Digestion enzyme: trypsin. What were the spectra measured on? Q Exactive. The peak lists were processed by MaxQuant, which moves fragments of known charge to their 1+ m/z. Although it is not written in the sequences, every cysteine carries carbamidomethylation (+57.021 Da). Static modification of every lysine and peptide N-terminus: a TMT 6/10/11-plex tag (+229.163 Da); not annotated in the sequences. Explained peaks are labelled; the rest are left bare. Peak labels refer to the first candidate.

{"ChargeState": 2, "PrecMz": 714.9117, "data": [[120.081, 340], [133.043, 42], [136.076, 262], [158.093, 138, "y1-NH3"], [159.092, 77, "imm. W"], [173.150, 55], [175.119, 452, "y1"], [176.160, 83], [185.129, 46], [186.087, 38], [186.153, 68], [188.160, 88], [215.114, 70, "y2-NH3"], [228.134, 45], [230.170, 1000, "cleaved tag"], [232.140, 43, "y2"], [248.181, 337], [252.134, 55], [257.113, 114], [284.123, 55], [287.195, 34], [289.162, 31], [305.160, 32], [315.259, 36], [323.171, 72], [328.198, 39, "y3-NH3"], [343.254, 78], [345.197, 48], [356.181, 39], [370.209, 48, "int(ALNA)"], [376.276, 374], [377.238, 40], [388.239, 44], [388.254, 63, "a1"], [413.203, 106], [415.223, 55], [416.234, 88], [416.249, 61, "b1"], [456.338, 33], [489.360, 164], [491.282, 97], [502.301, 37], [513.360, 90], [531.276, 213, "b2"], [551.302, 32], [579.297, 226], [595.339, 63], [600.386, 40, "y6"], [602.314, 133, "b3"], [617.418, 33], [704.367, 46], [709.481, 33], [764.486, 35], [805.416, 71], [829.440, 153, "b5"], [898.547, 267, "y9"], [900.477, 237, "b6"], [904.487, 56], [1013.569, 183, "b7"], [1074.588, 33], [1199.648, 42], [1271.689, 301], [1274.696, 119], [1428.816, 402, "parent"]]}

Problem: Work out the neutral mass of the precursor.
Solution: (m/z − 1.00728) × 2 = 1427.809 Da.

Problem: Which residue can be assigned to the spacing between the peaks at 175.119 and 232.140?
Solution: The observed gap, 57.021, agrees with the residue mass of glycine (G), 57.021.

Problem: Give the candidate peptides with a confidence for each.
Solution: WDALNALAIGR [99%]

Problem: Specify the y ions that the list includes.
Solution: y1, y2, y6 and y9.